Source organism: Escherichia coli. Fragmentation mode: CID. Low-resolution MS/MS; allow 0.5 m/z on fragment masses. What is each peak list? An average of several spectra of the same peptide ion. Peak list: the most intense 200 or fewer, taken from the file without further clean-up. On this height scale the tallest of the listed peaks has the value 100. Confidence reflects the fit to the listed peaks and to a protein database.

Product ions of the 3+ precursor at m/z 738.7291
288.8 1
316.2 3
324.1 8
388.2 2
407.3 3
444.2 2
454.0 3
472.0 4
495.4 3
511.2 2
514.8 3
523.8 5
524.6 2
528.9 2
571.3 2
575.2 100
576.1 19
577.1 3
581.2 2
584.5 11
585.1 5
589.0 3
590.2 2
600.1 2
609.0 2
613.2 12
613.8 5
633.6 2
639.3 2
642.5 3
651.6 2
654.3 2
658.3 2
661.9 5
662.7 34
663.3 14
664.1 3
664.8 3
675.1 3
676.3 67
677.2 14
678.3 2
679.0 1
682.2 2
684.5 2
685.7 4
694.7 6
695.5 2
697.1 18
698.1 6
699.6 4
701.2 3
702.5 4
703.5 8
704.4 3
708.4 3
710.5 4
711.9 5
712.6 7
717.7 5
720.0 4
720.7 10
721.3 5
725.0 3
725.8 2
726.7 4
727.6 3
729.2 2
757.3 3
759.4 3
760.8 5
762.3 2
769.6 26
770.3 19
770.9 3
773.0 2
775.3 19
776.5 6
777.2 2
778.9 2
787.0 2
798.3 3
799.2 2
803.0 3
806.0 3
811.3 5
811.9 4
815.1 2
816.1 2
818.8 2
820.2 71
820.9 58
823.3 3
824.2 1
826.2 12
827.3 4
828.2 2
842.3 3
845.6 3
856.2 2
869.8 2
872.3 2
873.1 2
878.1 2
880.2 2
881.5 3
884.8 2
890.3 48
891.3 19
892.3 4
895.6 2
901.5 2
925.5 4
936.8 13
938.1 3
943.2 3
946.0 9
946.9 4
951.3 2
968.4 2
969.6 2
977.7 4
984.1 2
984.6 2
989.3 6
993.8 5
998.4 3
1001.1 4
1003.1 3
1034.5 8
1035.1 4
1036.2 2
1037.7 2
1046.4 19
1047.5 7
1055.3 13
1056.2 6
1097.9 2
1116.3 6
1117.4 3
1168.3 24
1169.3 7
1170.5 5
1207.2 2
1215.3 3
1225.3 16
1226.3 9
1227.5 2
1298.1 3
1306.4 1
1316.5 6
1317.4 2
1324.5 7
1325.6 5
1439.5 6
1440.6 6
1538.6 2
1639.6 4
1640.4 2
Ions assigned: 324.1 is b3, 575.2 is y5, 576.1 is y5 13C, 613.2 is b12++, 662.7 is b13++, 676.3 is y6, 677.2 is y6 13C, 697.1 is b6, 698.1 is b6 13C, 720.7 is b14++, 769.6 is b15++, 775.3 is y7, 820.2 is b16++, 826.2 is b7, 827.3 is b7 13C, 890.3 is y8, 891.3 is y8 13C, 936.8 is y18-H2O++, 946.0 is y18++, 989.3 is y9, 998.4 is b9, 1034.5 is b20++, 1046.4 is y10, 1047.5 is y10 13C, 1055.3 is b10, 1056.2 is b10 13C, 1168.3 is b11, 1169.3 is b11 13C, 1225.3 is b12, 1226.3 is b12 13C, 1324.5 is b13, 1325.6 is b13 13C, 1439.5 is b14, 1440.6 is b14 13C, 1639.6 is b16, 1640.4 is b16 13C
Proposed sequence: PIIPYIEGDGIGVDVTPAM(ox)LK
Estimated confidence: very high, 99%
Not ruled out: none close
Elemental formula: C101H164N22O31S
Backbone bonds with an ion: 12 of 20
Protein match: Isocitrate dehydrogenase [NADP] (icd, P08200)
Taxon: Escherichia coli